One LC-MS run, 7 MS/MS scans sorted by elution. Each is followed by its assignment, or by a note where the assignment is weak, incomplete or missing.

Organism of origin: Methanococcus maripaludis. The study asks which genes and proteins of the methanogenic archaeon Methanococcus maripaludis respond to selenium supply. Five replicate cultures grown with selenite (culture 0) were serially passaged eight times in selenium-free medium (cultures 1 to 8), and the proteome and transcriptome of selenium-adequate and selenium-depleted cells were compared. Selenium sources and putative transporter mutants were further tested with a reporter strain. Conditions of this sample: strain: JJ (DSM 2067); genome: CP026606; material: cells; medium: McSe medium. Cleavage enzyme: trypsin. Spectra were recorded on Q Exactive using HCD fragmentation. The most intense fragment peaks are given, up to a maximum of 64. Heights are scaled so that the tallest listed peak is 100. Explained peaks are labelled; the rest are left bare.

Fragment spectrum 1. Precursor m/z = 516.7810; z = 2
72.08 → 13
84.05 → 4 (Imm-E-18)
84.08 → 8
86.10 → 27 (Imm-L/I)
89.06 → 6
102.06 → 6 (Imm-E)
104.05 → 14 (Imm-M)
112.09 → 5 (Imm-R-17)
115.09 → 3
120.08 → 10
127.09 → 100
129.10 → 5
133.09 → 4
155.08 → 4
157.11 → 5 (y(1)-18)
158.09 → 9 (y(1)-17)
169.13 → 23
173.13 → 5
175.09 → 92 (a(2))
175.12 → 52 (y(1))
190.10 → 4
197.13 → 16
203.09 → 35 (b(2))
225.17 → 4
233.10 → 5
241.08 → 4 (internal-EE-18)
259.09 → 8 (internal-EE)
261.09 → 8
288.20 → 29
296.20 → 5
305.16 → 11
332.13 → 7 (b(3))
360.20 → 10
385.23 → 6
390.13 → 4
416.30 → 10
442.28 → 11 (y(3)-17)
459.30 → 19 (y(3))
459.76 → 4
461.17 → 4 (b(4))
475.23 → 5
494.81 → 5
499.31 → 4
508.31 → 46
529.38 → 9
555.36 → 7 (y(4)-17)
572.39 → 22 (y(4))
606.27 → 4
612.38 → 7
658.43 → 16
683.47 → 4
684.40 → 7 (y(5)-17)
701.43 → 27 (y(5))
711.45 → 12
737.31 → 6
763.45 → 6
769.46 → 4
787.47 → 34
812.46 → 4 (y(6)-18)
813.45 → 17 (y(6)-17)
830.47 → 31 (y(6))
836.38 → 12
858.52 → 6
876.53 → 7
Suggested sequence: MAEELLK(+43.01)R (85%)
Mods: carbamylation on K7
Theoretical neutral mass: 1031.5434 Da
Species: Methanococcus maripaludis

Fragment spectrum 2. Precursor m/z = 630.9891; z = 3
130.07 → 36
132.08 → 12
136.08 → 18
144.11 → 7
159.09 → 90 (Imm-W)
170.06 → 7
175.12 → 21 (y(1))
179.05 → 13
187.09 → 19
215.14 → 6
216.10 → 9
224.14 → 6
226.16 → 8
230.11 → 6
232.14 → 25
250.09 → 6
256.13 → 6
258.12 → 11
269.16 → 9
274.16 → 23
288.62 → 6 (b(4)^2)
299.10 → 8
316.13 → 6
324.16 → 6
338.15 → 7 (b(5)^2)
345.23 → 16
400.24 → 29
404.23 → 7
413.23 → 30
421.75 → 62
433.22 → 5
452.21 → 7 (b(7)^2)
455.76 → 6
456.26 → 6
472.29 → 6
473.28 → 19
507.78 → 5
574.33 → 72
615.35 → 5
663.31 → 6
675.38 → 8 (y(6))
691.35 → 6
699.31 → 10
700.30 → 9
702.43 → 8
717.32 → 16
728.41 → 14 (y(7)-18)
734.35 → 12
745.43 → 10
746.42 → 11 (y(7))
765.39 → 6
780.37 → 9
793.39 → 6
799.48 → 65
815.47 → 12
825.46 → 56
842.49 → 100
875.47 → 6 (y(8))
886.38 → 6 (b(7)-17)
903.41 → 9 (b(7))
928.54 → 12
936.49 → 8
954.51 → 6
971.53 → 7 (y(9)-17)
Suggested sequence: HN(+0.98)HWVVELEASQITAR (70%)

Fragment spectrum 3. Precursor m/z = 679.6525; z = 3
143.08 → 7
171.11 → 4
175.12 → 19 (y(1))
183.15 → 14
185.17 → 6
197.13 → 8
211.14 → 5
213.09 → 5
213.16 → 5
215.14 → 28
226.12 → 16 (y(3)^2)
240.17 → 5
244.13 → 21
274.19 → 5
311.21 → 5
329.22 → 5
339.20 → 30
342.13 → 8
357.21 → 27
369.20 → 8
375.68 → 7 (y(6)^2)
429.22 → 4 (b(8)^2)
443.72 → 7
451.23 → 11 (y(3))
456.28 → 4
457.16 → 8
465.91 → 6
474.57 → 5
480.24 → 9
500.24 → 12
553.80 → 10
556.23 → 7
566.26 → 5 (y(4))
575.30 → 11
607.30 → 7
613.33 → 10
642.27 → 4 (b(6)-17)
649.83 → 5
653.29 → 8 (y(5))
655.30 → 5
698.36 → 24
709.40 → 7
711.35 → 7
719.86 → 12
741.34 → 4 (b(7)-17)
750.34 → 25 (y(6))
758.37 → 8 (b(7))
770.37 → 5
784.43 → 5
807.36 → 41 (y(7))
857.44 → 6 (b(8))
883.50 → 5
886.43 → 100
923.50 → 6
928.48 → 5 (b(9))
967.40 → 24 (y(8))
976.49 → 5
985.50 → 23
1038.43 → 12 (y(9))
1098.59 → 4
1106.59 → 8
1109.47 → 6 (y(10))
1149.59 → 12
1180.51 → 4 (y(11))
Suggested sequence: DSDGK(+43.01)LVVAAAC(+57.02)GPSDFER (70%); or (+43.01)-DSDGKLVVAAAC(+57.02)GPSDFER (15%)
Localization is not certain.

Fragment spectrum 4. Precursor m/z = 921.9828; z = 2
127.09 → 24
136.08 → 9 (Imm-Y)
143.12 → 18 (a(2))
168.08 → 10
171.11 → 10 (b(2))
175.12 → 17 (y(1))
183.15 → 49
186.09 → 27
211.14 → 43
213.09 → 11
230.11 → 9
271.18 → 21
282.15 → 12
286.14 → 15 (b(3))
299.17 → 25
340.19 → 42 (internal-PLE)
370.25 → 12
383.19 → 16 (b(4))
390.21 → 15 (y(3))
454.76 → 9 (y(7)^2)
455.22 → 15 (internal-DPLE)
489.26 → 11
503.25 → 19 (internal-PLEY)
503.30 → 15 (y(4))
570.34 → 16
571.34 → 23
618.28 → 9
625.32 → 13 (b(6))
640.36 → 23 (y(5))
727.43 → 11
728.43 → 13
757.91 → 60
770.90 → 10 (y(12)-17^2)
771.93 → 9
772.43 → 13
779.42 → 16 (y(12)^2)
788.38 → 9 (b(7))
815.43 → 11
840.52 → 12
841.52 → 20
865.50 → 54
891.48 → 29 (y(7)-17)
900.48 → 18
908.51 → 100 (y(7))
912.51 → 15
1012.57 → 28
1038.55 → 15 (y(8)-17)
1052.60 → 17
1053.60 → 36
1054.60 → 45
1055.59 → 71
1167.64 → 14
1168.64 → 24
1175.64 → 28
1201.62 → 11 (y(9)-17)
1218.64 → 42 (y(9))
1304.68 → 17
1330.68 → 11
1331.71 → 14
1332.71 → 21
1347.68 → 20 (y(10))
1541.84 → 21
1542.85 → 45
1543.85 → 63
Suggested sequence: GIDPLEYFPK(+43.01)HIQSR (90%)
Mods: carbamylation on K10
Theoretical neutral mass: 1841.9424 Da

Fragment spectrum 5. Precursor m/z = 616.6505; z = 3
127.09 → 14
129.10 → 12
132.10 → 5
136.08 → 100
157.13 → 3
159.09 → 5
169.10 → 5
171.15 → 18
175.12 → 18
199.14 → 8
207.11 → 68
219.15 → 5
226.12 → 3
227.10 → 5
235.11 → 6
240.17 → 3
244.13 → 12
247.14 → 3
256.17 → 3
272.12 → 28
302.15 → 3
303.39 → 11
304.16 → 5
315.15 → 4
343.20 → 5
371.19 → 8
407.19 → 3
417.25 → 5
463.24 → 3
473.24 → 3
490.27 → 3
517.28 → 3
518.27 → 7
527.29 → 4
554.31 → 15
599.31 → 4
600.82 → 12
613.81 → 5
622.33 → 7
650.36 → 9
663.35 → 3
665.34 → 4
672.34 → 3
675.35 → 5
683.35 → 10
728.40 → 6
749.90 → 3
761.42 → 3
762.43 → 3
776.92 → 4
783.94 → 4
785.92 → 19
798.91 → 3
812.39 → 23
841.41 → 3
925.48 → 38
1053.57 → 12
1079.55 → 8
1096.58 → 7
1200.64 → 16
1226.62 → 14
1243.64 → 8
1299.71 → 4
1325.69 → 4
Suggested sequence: unassigned

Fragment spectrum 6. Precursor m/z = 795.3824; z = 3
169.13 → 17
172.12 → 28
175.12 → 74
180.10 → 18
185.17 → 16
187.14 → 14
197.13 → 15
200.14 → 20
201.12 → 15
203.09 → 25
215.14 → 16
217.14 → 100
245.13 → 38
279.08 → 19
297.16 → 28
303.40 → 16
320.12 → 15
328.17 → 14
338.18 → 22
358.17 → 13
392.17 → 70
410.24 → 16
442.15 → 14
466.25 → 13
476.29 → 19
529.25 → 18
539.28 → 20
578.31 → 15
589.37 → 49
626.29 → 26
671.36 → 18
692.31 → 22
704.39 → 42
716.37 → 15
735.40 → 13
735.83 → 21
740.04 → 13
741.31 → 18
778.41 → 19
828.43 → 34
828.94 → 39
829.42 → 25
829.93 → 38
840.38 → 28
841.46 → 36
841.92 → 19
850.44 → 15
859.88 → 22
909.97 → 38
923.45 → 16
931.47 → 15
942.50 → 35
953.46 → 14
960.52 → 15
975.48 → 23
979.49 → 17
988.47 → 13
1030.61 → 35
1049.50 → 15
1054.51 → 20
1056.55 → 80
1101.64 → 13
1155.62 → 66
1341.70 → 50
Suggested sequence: no peptide assigned

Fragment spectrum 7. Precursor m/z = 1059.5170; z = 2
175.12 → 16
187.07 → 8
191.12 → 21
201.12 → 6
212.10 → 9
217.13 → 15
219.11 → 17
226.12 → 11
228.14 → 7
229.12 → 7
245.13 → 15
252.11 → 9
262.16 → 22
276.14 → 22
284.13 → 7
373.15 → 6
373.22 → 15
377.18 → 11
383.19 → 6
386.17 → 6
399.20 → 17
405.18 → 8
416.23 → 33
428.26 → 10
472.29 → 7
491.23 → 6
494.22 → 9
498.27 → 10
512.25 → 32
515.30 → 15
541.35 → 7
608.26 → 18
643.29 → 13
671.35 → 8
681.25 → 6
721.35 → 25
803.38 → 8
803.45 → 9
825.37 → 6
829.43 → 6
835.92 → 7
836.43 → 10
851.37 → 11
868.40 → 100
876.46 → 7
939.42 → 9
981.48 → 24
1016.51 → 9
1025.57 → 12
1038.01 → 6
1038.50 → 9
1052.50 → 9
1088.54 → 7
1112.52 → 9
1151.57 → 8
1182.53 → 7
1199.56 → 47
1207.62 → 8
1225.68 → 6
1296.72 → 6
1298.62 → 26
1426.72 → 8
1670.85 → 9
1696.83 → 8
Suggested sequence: unassigned